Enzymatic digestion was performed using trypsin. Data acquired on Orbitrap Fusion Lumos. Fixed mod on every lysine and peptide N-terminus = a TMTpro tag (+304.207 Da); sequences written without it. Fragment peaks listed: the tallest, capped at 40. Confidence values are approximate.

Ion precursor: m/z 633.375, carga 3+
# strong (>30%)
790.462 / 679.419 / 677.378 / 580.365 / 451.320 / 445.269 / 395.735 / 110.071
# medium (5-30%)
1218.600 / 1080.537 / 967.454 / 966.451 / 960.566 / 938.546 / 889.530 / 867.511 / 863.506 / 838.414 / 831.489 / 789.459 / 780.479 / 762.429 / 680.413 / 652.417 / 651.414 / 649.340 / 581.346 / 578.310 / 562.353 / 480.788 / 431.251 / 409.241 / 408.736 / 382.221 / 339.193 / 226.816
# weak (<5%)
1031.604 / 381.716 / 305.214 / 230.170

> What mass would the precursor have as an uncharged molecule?
It is 1897.103 Da, since (m/z − 1.00728) × 3 gives that value.

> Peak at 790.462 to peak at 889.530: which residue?
Between the peaks lies a gap of 99.068, matching valine (V), for which the residue mass is 99.068.

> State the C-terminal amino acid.
Lysine, i.e. K.

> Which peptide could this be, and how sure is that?
GSEVLVAASTVEK 0.99

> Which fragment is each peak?
790.462 b5; 677.378 b4; 580.365 y2; 451.320 y1; 889.530 b6; 578.310 b3; 867.511 y5; 780.479 y4; 562.353 y2-H2O; 960.566 b7; 938.546 y6; 305.214 whole tag; 1031.604 b8

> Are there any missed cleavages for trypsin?
No missed sites.

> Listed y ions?
y1, y2, y4, y5 and y6.

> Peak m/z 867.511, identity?
The peak at m/z 867.511 is the ion y5, which here means the last 5 residues (STVEK), charge 1+.

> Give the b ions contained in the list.
b3, b4, b5, b6, b7 and b8.